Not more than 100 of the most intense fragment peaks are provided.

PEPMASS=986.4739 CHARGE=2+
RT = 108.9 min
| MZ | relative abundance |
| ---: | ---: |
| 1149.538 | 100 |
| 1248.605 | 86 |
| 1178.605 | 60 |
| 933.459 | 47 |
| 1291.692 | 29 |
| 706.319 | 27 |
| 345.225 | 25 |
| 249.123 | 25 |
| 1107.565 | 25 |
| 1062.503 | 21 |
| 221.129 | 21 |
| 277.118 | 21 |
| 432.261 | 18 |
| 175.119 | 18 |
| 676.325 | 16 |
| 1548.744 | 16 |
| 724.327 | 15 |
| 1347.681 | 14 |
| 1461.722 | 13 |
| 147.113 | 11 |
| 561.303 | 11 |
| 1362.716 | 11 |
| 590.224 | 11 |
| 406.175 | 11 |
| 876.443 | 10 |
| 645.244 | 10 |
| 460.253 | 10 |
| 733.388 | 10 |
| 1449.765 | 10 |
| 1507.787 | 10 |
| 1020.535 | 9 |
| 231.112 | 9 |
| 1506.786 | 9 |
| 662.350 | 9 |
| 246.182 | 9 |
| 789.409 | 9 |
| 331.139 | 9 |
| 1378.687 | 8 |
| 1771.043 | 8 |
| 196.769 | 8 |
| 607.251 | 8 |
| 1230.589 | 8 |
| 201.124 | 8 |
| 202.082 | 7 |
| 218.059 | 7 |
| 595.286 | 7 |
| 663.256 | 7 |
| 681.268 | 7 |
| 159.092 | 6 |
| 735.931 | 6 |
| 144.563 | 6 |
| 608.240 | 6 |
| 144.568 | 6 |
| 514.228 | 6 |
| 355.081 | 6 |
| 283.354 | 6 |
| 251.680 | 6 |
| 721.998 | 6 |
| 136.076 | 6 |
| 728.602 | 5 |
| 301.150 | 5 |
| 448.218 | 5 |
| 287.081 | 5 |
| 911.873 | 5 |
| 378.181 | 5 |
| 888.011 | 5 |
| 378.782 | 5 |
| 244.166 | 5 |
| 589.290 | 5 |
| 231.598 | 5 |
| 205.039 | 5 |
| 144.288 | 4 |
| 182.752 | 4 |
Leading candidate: EFFSNVVSEGSLSEDAVR, probability 90%
PTMs: none
Protein: Bifunctional purine biosynthesis protein ATIC (atic, A0A8C4HZM3)
Position in protein: 402-419
Organism: Dicentrarchus labrax
Measured neutral mass: 1970.933 Da
Assignments: {"175.12": "y1", "345.23": "y3", "460.25": "y4", "589.29": "y5", "676.33": "y6", "789.41": "y7", "876.44": "y8", "933.46": "y9", "1062.50": "y10", "1149.54": "y11", "1248.61": "y12", "1347.68": "y13", "1461.72": "y14", "1548.74": "y15", "277.12": "b2", "724.33": "b6", "1230.59": "y12-H2O", "406.18": "b3-H2O", "607.25": "b5-H2O", "608.24": "b5-NH3", "706.32": "b6-H2O", "249.12": "a2", "201.12": "internal SL", "202.08": "internal SN", "301.15": "internal SNV", "448.22": "internal FSNV"}

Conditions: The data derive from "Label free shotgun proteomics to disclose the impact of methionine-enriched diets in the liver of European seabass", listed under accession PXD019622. The sample was obtained from Dicentrarchus labrax. Experimental condition: material: liver; time: 85 days of feeding. Proteolytic enzyme: trypsin. The instrument used was Q Exactive.